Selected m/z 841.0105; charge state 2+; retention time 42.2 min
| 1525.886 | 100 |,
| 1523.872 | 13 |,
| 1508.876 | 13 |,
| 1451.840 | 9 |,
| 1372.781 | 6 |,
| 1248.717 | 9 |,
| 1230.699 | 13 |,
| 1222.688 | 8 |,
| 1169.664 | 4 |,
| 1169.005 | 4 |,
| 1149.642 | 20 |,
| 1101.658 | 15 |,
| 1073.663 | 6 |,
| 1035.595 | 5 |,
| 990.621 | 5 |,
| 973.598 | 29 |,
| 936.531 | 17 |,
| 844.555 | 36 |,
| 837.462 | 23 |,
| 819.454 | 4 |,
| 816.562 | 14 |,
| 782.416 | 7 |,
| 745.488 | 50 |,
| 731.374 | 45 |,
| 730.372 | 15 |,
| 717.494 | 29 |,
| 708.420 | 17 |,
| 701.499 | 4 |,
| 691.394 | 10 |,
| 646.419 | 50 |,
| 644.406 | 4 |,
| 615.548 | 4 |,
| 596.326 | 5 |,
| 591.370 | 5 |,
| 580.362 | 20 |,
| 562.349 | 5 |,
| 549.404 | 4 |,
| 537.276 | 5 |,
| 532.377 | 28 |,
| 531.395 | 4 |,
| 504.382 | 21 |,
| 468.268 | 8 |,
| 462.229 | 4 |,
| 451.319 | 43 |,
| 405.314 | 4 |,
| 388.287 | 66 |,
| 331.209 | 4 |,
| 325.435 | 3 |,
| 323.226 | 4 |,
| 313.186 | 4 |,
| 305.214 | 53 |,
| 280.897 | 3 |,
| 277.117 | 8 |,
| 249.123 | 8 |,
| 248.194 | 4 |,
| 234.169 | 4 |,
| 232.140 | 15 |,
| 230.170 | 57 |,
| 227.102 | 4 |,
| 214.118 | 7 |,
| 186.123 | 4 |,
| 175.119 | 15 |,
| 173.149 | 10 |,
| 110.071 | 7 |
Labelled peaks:
m/z 451.319: y1 +K[TMTpro]
m/z 580.362: y2 +E
m/z 708.420: y3 +Q
m/z 837.462: y4 +E
m/z 936.531: y5 +V
m/z 1035.595: y6 +V
m/z 1149.642: y7 +N
m/z 1248.717: y8 +V
m/z 532.377: b2 +K[TMTpro]V
m/z 646.419: b3 +N
m/z 745.488: b4 +V
m/z 844.555: b5 +V
m/z 973.598: b6 +E
m/z 1101.658: b7 +Q
m/z 1230.699: b8 +E
m/z 562.349: y2-H2O
m/z 691.394: y3-NH3
m/z 819.454: y4-H2O
m/z 405.314: a1
m/z 504.382: a2
m/z 717.494: a4
m/z 816.562: a5
m/z 1073.663: a7
m/z 186.123: VN-CO internal
m/z 214.118: VN internal
m/z 313.186: VNV internal
m/z 305.214: tag ion
Suggested sequence: K[TMTpro]VNVVEQEK[TMTpro]
Conf.: highly likely, 95%
Other contenders: -
Calculated mass: 1680.0067 Da; Error: -0.2 ppm; Bonds covered: 8 of 8; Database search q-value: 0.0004; Precursor neutral mass: 1680.006 Da; Residues whose order the peaks leave open: none

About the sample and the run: The origin of the sample is Mus musculus. Conditions of this sample: material: chondrocytes; extract: total protein (unenriched); fraction: 01. The proteins underwent trypsin digestion. Data were collected on Orbitrap Fusion Lumos.